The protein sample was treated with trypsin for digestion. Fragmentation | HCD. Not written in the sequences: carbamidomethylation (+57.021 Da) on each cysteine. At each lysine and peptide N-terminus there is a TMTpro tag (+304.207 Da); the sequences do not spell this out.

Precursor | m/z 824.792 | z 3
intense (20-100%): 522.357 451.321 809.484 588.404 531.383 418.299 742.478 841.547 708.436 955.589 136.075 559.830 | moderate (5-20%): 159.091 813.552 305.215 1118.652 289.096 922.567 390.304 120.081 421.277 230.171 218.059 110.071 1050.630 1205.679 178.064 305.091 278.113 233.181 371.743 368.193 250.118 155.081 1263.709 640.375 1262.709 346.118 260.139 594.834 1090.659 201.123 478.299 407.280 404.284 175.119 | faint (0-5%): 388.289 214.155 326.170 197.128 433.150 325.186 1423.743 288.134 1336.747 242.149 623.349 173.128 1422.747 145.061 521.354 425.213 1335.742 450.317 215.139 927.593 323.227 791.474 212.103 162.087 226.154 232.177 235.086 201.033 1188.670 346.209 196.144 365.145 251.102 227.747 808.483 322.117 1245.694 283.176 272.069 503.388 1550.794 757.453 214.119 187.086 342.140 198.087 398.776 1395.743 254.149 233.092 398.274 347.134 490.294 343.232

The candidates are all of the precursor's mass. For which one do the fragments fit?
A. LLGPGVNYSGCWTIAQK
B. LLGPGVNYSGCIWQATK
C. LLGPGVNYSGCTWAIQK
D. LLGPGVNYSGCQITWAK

D, i.e. LLGPGVNYSGCQITWAK. Matched b and y fragment ions: 12 for A, 12 for B, 12 for C and 17 for D.

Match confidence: secure
Annotated peaks:
imm(Y)	136.075
internal SG	145.061
internal GP	155.081
imm(W)	159.091
internal IT-H2O	197.128
internal GPG	212.103
internal VN	214.119
internal QI-CO	214.155
internal IT	215.139
internal GC	218.059
internal YS-H2O	233.092
internal QI	242.149
internal NY-CO	250.118
internal YS	251.102
internal PGV	254.149
internal TW-CO	260.139
internal NY	278.113
internal TW	288.134
internal CQ	289.096
internal SGC	305.091
cleaved tag	305.215
internal LGPG	325.186
internal GCQ	346.118
y3-NH3^2	346.209
internal NYS-H2O	347.134
internal NYS	365.145
internal PGVN	368.193
a1	390.304
b1	418.299
internal SGCQ	433.150
y1	451.321
a2	503.388
y2	522.357
b2	531.383
b3	588.404
y3	708.436
b5	742.478
y4-H2O	791.474
y4	809.484
a6	813.552
b6	841.547
y5	922.567
a7	927.593
b7	955.589
y6	1050.630
a8	1090.659
b8	1118.652
b9	1205.679
b10	1262.709
b10 isotope	1263.709
b11	1422.747
b11 isotope	1423.743
b12	1550.794